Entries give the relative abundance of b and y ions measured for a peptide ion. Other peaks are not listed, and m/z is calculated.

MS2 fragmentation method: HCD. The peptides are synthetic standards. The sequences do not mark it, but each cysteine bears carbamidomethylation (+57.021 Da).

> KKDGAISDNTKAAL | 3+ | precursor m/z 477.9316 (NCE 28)
129.102;32.3% "b2²⁺"
132.102;67.0% "y1"
203.139;20.4% "y2"
250.645;4.1% "b5²⁺"
252.163;3.4% "y5²⁺"
257.197;8.3% "b2"
307.187;61.0% "b6²⁺"
309.184;7.8% "y6²⁺"
350.703;16.6% "b7²⁺"
366.698;5.1% "y7²⁺"
372.224;8.8% "b3"
402.271;23.7% "y4"
408.217;44.3% "b8²⁺"
410.214;27.7% "y8²⁺"
465.238;14.4% "b9²⁺"
466.756;4.7% "y9²⁺"
500.283;60.1% "b5"
503.319;44.8% "y5"
515.762;9.1% "b10²⁺"
579.809;18.1% "b11²⁺"
613.367;60.6% "b6"
615.328;35.6% "b12²⁺"
617.362;44.9% "y6"
650.846;100.0% "b13²⁺"
652.346;11.0% "y13²⁺"
700.399;13.0% "b7"
732.389;53.5% "y7"
815.426;7.9% "b8"
819.421;76.2% "y8"
1030.516;4.7% "b10"

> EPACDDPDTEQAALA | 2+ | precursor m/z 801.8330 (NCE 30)
203.139;87.7% "y2"
688.224;51.9% "b6"
900.304;70.9% "b8"
1001.352;93.7% "b9"
1130.394;100.0% "b10"
1258.453;19.7% "b11"
1400.527;36.8% "b13"

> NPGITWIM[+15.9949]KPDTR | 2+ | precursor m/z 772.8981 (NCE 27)
175.119;36.8% "y1"
212.103;34.6% "b2"
269.124;47.8% "b3"
276.167;100.0% "y2"
382.208;33.7% "b4"
715.877;50.7% "y12²⁺"
876.461;32.4% "y7"
1062.540;46.2% "y8"
1163.588;72.1% "y9"
1269.630;79.1% "b11"

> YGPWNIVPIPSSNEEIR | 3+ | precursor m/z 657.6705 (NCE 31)
175.119;12.6% "y1"
288.203;11.7% "y2"
466.228;16.2% "y8²⁺"
504.224;3.5% "b4"
522.770;3.9% "y9²⁺"
618.267;12.5% "b5"
660.331;3.6% "y5"
731.351;38.9% "b6"
747.363;5.9% "y6"
830.420;38.3% "b7"
834.395;10.4% "y7"
927.472;6.3% "b8"
931.448;100.0% "y8"
1040.556;4.9% "b9"
1044.532;6.2% "y9"
1141.585;29.1% "y10"

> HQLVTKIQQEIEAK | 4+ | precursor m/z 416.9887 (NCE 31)
147.113;67.2% "y1"
218.150;48.6% "y2"
266.125;65.9% "b2"
347.193;26.0% "y3"
379.209;100.0% "b3"
460.277;38.9% "y4"
474.785;5.7% "b8²⁺"
478.277;21.4% "b4"
589.319;17.3% "y5"
594.335;15.3% "y10²⁺"

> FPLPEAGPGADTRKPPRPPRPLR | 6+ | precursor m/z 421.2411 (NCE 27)
175.119;8.5% "y1"
245.128;24.2% "b2"
358.213;42.5% "b3"
362.561;6.6% "y9³⁺"
368.235;8.3% "y6²⁺"
385.256;4.3% "y3"
405.260;2.6% "y10³⁺"
455.265;39.5% "b4"
490.976;95.4% "y12³⁺"
552.997;13.3% "y14³⁺"
572.004;100.0% "y15³⁺"
584.308;86.0% "b5"
604.355;22.1% "y16³⁺"
623.362;15.3% "y17³⁺"
647.041;6.8% "y18³⁺"
655.345;11.6% "b6"
690.056;3.4% "y19³⁺"
712.366;5.2% "b7"

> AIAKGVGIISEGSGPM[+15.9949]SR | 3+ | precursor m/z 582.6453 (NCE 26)
175.119;1.7% "y1"
185.128;10.1% "b2"
253.623;8.4% "y4²⁺"
256.166;2.1% "b3"
262.151;6.1% "y2"
282.134;9.9% "y5²⁺"
325.650;7.9% "y6²⁺"
354.161;7.5% "y7²⁺"
355.732;6.2% "b8²⁺"
384.261;1.0% "b4"
409.186;2.1% "y3"
412.274;8.4% "b9²⁺"
418.682;4.3% "y8²⁺"
441.282;0.6% "b5"
455.790;12.0% "b10²⁺"
462.198;13.3% "y9²⁺"
506.239;29.4% "y4"
518.740;5.8% "y10²⁺"
520.311;2.6% "b11²⁺"
540.350;8.6% "b6"
548.822;4.9% "b12²⁺"
563.261;40.0% "y5"
592.338;2.0% "b13²⁺"
597.372;17.2% "b7"
650.293;30.9% "y6"
707.314;96.8% "y7"
710.456;100.0% "b8"
781.404;6.8% "y16²⁺"
823.540;37.3% "b9"
836.357;24.5% "y8"
910.572;10.1% "b10"
923.389;47.9% "y9"
1036.473;2.8% "y10"
1039.615;3.6% "b11"
1096.636;0.9% "b12"
1183.668;0.7% "b13"

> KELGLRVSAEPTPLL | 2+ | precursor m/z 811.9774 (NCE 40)
132.102;5.0% "y1"
245.186;64.4% "y2"
258.145;11.5% "b2"
342.239;100.0% "y3"
371.229;8.1% "b3"
428.250;3.3% "b4"
442.272;2.3% "b8²⁺"
443.286;4.1% "y4"
477.790;3.7% "b9²⁺"
540.339;4.2% "y5"
541.334;6.7% "b5"
542.311;25.4% "b10²⁺"
590.838;19.4% "b11²⁺"
641.362;6.0% "b12²⁺"
689.888;2.0% "b13²⁺"
697.436;16.6% "b6"
796.504;2.8% "b7"
883.536;6.6% "b8"
954.573;13.9% "b9"
1082.620;1.8% "y10"
1083.616;79.6% "b10"
1180.668;5.3% "b11"
1252.726;3.4% "y12"
1281.716;12.2% "b12"
1365.810;1.6% "y13"

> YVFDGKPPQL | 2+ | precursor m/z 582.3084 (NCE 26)
132.102;1.7% "y1"
260.160;0.5% "y2"
263.139;54.0% "b2"
357.213;1.0% "y3"
410.207;3.2% "b3"
451.243;10.7% "y8²⁺"
452.732;0.4% "b8²⁺"
454.266;58.9% "y4"
500.777;1.6% "y9²⁺"
516.761;1.8% "b9²⁺"
525.234;2.7% "b4"
582.361;10.4% "y5"
639.382;21.9% "y6"
710.351;1.2% "b6"
754.409;28.2% "y7"
807.404;0.7% "b7"
901.478;100.0% "y8"
904.456;0.5% "b8"
1000.546;4.3% "y9"
1032.515;1.3% "b9"

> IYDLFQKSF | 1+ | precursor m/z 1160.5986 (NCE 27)
381.213;41.6% "y3"
392.182;100.0% "b3"
505.266;52.3% "b4"
509.272;36.8% "y4"
652.334;47.6% "b5"
656.340;43.9% "y5"
769.424;28.3% "y6"
780.393;52.5% "b6"
884.451;16.9% "y7"
908.488;26.2% "b7"
995.520;91.4% "b8"

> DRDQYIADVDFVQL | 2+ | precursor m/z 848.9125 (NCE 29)
132.102;5.0% "y1"
260.160;56.7% "y2"
272.135;2.6% "b2"
359.229;10.7% "y3"
387.162;4.3% "b3"
431.706;3.9% "b7²⁺"
489.220;15.0% "b8²⁺"
506.297;1.5% "y4"
515.221;5.8% "b4"
538.754;9.7% "b9²⁺"
596.267;17.2% "b10²⁺"
621.324;1.1% "y5"
669.802;7.0% "b11²⁺"
678.284;16.1% "b5"
719.336;1.8% "b12²⁺"
791.368;42.5% "b6"
835.420;0.8% "y7"
862.405;25.8% "b7"
906.457;0.6% "y8"
977.432;51.1% "b8"
1076.501;22.9% "b9"
1191.528;100.0% "b10"
1338.596;63.2% "b11"
1437.664;66.1% "b12"
1565.723;1.3% "b13"